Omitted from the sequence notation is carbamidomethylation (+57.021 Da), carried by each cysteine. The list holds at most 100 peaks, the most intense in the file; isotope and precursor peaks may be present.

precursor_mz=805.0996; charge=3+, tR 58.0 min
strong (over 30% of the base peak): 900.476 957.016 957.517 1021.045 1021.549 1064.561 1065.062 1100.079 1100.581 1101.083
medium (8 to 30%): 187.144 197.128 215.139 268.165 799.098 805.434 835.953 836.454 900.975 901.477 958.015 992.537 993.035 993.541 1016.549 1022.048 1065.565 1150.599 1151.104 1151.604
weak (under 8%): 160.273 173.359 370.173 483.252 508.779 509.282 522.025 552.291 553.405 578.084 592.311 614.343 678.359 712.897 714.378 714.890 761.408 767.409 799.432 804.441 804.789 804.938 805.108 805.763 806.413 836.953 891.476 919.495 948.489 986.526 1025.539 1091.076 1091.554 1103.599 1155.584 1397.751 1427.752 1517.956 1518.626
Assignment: LTASGAIESRPGGISPLQEFQVR [99%]
Matched intensity: 91%; Source protein: Trigger factor (tig, A0A0D8FY46); Location: 385-407; Neutral mass: 2412.277 Da
Assignments:
a2 187.144
b2-H2O 197.128
b2 215.139
b3-H2O 268.165
b6-H2O 483.252
y8++ 508.779
y8++ iso1 509.282
y9++ 552.291
b7 614.343
y5 678.359
y13++ 714.378
y22+++ 767.409
p-H2O+++ 799.098
p-H2O+++ iso1 799.432
y15++ 835.953
y15++ iso1 836.454
y15++ iso2 836.953
y16-H2O++ 891.476
y16++ 900.476
y16++ iso1 900.975
y16++ iso2 901.477
y7 919.495
y17-NH3++ 948.489
y17++ 957.016
y17++ iso1 957.517
y17++ iso2 958.015
b10 986.526
y18++ 992.537
y18++ iso1 993.035
y18++ iso2 993.541
y8 1016.549
y19++ 1021.045
y19++ iso1 1021.549
y19++ iso2 1022.048
y20++ 1064.561
y20++ iso1 1065.062
y20++ iso2 1065.565
y21-H2O++ 1091.076
y21-NH3++ 1091.554
y21++ 1100.079
y21++ iso1 1100.581
y21++ iso2 1101.083
y9 1103.599
y22++ 1150.599
y22++ iso1 1151.104
y22++ iso2 1151.604
b15 1397.751
y13 1427.752

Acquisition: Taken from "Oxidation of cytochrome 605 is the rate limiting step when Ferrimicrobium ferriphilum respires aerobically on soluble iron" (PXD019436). Organism: Ferrimicrobium acidiphilum DSM 19497. Sample conditions: strain: DSM 19497; material: cells. Proteolytic enzyme: trypsin. Fragmentation was carried out by HCD, with Orbitrap Fusion as the instrument.